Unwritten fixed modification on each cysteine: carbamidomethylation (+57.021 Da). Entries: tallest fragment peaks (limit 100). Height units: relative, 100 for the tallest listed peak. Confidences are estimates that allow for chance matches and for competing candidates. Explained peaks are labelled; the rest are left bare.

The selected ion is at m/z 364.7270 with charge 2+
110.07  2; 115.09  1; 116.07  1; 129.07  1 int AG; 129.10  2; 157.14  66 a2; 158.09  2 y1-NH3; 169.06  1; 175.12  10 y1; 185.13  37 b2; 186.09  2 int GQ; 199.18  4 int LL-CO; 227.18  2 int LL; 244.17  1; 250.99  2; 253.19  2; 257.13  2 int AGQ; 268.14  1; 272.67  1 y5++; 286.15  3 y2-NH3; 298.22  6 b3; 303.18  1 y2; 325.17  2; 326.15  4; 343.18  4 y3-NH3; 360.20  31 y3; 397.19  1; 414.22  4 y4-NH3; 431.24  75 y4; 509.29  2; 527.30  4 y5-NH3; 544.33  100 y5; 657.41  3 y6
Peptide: ALLAGQR, probability 99%
Modified residues: none | Chemical formula: C31H57N11O9 | Monoisotopic mass: 727.4341 Da | Explained intensity: 94% | Bond coverage: 6 of 6 | Organism: Homo sapiens | Measured neutral mass: 727.439 Da | Residues whose order the peaks leave open: none

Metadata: Material from Homo sapiens was analysed. The proteins were cleaved with trypsin. Fragmented by HCD.